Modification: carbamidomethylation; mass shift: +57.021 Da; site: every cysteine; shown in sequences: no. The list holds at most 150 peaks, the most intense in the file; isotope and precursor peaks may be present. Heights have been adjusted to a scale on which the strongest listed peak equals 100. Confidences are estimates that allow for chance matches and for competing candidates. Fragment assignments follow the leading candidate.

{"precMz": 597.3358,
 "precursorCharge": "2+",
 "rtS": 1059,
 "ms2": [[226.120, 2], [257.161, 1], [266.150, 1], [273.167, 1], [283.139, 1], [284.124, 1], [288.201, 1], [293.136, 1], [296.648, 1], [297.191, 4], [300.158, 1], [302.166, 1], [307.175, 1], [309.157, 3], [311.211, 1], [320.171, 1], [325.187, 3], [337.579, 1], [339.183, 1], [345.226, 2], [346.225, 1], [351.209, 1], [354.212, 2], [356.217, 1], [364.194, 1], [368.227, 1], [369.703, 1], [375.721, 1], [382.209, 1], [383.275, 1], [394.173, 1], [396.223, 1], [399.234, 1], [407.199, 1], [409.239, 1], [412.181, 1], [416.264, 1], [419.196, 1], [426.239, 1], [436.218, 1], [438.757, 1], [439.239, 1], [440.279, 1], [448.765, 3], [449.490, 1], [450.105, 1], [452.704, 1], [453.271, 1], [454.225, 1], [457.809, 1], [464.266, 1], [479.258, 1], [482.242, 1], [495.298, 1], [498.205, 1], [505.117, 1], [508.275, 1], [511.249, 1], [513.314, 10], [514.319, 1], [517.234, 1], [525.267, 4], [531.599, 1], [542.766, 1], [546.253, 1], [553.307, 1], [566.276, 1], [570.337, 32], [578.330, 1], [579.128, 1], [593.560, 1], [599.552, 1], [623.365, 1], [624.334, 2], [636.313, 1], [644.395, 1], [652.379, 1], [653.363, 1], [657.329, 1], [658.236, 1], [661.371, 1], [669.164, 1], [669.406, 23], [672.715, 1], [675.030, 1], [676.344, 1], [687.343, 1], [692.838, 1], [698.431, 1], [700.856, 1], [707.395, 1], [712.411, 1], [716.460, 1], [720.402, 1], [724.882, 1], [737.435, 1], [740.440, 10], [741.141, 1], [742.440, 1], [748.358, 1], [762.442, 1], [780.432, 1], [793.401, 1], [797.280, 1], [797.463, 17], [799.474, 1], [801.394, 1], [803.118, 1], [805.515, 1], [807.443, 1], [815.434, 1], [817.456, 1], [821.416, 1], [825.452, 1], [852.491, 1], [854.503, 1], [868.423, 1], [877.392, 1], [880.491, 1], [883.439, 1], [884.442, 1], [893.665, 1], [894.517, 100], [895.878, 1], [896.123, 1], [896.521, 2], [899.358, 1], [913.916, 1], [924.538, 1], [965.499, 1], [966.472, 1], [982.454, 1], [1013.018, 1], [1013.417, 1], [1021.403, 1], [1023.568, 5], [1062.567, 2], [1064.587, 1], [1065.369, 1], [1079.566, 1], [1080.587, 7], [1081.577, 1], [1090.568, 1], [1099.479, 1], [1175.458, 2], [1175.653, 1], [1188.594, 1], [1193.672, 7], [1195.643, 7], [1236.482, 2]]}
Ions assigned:
y3 +LGR	345.226
y4 +A	416.264
y7 +VPQ	740.440
b3 +(carb)-APL	325.187
b4 +E	454.225
b5 +V	553.307
y4-17	399.234
y6-17	624.334
y8-18^2+	426.239
b3-18	307.175
b4-18	436.218
a3	297.191
Candidate peptides:
- (carb)-APLEVPQALGR (0.35)

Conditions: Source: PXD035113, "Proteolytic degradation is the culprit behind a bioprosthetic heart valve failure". The biological source of the sample is Homo sapiens. Proteolysis: trypsin. Acquired on maXis.